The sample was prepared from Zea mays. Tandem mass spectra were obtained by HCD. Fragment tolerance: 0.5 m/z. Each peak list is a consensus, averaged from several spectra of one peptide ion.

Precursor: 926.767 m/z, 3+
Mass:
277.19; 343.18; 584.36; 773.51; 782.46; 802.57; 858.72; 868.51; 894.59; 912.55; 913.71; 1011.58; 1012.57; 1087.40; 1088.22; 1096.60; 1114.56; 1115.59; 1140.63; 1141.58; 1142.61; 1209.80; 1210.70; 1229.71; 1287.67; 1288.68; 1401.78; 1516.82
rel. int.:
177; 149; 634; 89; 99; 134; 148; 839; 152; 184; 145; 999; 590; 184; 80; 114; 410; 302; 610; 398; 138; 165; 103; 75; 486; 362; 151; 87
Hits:
1) YTPEDLESQLSDLFEGSPVSANHSR (90%)
Calculated monoisotopic mass: 2777.2780 Da
Share of listed intensity explained: 55%
Bonds covered: 6 of 24
Order taken from the database: Y1-D5, L6-Q9, L10-L13, G16-S20, A21-R25
Ion assignments: 584.36: y5+, 858.72: y16++, 1011.58: y10+, 1012.57: y10+ iso1, 1087.40: y20++, 1140.63: y11+, 1141.58: y11+ iso1, 1287.67: y12+, 1288.68: y12+ iso1